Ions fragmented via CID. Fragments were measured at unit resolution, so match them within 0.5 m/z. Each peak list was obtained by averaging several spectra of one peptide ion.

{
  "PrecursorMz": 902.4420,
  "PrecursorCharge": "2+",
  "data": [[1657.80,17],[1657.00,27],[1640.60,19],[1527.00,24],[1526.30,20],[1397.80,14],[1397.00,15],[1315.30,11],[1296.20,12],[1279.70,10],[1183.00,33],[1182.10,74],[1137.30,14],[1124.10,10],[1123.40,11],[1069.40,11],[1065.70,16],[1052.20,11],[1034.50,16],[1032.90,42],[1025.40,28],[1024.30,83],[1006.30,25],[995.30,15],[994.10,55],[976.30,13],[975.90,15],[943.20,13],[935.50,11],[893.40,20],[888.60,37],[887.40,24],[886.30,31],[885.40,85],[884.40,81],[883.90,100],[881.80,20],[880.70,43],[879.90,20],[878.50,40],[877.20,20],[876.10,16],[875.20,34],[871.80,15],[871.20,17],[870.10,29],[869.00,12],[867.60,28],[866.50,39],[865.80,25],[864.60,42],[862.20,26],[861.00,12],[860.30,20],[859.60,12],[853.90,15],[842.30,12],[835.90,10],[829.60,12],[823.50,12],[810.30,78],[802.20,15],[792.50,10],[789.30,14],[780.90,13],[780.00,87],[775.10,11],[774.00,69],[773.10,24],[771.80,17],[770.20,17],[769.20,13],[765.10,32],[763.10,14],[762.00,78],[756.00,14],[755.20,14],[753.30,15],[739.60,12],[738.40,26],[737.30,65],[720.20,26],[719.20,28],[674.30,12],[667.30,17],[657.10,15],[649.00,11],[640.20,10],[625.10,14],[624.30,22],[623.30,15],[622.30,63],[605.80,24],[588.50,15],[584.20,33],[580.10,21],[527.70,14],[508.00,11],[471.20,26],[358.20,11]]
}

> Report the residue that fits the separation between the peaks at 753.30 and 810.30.
A residue mass of 57.02, that of glycine (G), matches the observed gap of 57.00.

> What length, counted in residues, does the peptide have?
16 residues long.

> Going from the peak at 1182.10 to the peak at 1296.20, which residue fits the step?
Peak-to-peak difference 114.10; matches asparagine (N), residue mass 114.04.

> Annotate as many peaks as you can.
508.00 -> y4, 622.30 -> y5 +N, 753.30 -> y6 +M, 810.30 -> y7 +G, 1024.30 -> y9 +LT, 1137.30 -> y10 +L, 774.00 -> y14 2+, 580.10 -> b5, 780.00 -> b7 +SL, 994.10 -> b9 +LT, 1182.10 -> b11 +GM, 1296.20 -> b12 +N, 1006.30 -> y9-H2O, 649.00 -> b6-H2O, 762.00 -> b7-H2O, 875.20 -> b8-H2O, 976.30 -> b9-H2O, 1640.60 -> b15-NH3, 623.30 -> y5 isotope, 780.90 -> b7 isotope, 876.10 -> b8-H2O isotope, 1025.40 -> y9 isotope, 1183.00 -> b11 isotope

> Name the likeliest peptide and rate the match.
C[+39.9949]NPPQSLLTGMNTFLK
Confidence: almost certain
Other possibilities: n/a